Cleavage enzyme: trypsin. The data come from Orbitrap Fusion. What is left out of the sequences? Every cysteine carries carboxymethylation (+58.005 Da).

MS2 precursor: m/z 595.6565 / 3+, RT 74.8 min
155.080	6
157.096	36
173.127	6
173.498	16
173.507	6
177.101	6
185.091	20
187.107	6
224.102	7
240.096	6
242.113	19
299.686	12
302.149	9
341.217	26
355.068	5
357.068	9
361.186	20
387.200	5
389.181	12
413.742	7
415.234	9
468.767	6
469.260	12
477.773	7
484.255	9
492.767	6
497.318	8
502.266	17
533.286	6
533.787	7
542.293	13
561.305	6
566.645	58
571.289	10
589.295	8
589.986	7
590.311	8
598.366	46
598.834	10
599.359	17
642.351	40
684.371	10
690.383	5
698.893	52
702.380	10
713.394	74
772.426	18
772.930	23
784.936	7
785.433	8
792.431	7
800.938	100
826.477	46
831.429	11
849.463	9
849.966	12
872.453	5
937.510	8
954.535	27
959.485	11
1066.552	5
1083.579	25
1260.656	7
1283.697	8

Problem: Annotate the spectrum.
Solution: 341.217 is y3+ | 497.318 is y4+ | 598.366 is y5+ | 299.686 is y5++ | 713.394 is y6+ | 826.477 is y7+ | 413.742 is y7++ | 954.535 is y8+ | 477.773 is y8++ | 1083.579 is y9+ | 542.293 is y9++ | 598.834 is y10++ | 1283.697 is y11+ | 642.351 is y11++ | 698.893 is y12++ | 772.426 is y13++ | 800.938 is y14++ | 849.463 is y15++ | 566.645 is y15+++ | 185.091 is b2+ | 242.113 is b3+ | 389.181 is b4+ | 502.266 is b5+ | 589.295 is b6+ | 702.380 is b7+ | 831.429 is b8+ | 959.485 is b9+ | 937.510 is y8-NH3+ | 468.767 is y8-H2O++ | 469.260 is y8-NH3++ | 1066.552 is y9-NH3+ | 533.286 is y9-H2O++ | 690.383 is y12-NH3++ | 792.431 is y14-NH3++ | 224.102 is b3-H2O+ | 484.255 is b5-H2O+ | 571.289 is b6-H2O+ | 684.371 is b7-H2O+ | 157.096 is a2+ | 361.186 is a4+ | 561.305 is a6+ | 155.080 is internal PG | 302.149 is internal PGF | 415.234 is internal PGFL | 533.787 is y9-H2O++ 13C | 772.930 is y13++ 13C | 849.966 is y15++ 13C

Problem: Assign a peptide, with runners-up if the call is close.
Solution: SPGFLSIEQLDTRPPK
Confidence in the match: 0.99